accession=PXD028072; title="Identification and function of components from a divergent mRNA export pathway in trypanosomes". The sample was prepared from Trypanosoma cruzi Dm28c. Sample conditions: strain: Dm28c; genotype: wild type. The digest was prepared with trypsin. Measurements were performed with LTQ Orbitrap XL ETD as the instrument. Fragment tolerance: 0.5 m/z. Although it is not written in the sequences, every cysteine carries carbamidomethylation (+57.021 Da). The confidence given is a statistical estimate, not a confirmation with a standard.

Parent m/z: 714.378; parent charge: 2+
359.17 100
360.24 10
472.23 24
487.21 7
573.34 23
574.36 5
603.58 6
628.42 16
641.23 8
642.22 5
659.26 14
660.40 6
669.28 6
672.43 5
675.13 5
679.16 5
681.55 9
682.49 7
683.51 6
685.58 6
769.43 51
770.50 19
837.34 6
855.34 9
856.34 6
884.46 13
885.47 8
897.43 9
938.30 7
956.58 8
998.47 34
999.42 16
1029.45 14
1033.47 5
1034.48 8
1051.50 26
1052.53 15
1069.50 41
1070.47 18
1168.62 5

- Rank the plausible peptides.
  TASGINDPVTIPSR
P(correct): 99%

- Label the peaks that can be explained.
  359.17  y(3)
472.23  y(4)
573.34  y(5)
672.43  y(6)
769.43  y(7)
884.46  y(8)
998.47  y(9)
1168.62  y(11)
628.42  y(12)^2+
659.26  b(7)
855.34  b(9)
956.58  b(10)
1069.50  b(11)
641.23  b(7)-H2O
837.34  b(9)-H2O
938.30  b(10)-H2O
1051.50  b(11)-H2O
360.24  y(3) 13C
574.36  y(5) 13C
660.40  b(7) 13C
770.50  y(7) 13C
856.34  b(9) 13C
885.47  y(8) 13C
999.42  y(9) 13C
1070.47  b(11) 13C

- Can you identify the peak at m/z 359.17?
  The ion y(3) gives the peak at m/z 359.17; it corresponds to the last 3 residues (PSR), charge 1+.

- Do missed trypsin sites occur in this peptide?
  None present.

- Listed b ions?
  b7, b9, b10 and b11.